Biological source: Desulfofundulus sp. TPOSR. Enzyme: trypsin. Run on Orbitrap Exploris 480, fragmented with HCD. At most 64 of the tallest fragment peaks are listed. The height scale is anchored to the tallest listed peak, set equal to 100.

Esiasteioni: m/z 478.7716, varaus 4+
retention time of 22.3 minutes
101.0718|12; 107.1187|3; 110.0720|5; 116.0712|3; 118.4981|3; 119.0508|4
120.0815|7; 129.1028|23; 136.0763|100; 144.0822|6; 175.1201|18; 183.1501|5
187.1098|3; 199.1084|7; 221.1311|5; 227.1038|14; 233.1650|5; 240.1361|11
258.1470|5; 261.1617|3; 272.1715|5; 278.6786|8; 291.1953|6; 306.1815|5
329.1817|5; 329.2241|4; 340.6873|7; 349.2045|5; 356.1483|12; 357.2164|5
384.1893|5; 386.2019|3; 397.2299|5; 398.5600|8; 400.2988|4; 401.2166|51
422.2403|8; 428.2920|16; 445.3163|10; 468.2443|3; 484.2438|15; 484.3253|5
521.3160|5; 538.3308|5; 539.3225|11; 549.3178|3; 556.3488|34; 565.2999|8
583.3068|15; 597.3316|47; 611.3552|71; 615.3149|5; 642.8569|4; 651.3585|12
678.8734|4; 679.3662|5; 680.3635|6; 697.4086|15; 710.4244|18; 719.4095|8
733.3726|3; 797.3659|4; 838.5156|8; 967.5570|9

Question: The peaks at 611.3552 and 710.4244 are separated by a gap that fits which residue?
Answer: It works out to 99.0692, which fits valine (V) (residue mass 99.0684).

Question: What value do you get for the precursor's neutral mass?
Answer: It is 1911.057 Da, since (m/z − 1.00728) × 4 gives that value.

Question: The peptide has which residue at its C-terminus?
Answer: Arginine, i.e. R.

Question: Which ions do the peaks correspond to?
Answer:
- 136.0763: Imm-Y
- 611.3552: y5
- 401.2166: y3
- 597.3316: y10^2+
- 556.3488: b5
- 175.1201: y1
- 710.4244: y6
- 428.2920: b4
- 484.2438: int PEEK
- 227.1038: int PE
- 651.3585: b11^2+
- 101.0718: Imm-Q
- 356.1483: int PEE
- 539.3225: b5-NH3
- 240.1361: int EK-H2O
- 967.5570: y8
- 398.5600: y10^3+
- 278.6786: b5^2+
- 838.5156: y7
- 719.4095: b6
- 199.1084: int PE-CO
- 680.3635: int PEEKVP
- 384.1893: y3-NH3
- 329.1817: int TVQ
- 306.1815: y5^2+
- 538.3308: b5-H2O
- 258.1470: int EK
- 357.2164: int EKV
- 678.8734: y11^2+
- 329.2241: b3
- 642.8569: b11-NH3^2+

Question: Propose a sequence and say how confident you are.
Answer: KVTVQYPEEKVPLPER 99%

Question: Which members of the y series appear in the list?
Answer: y1, y3, y5, y6, y7, y8, y10 and y11.

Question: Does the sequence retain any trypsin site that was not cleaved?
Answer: Total missed: 2 (after K1 and K10).

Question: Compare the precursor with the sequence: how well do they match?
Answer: The computed m/z is 478.7689; the error is therefore +5.6 ppm.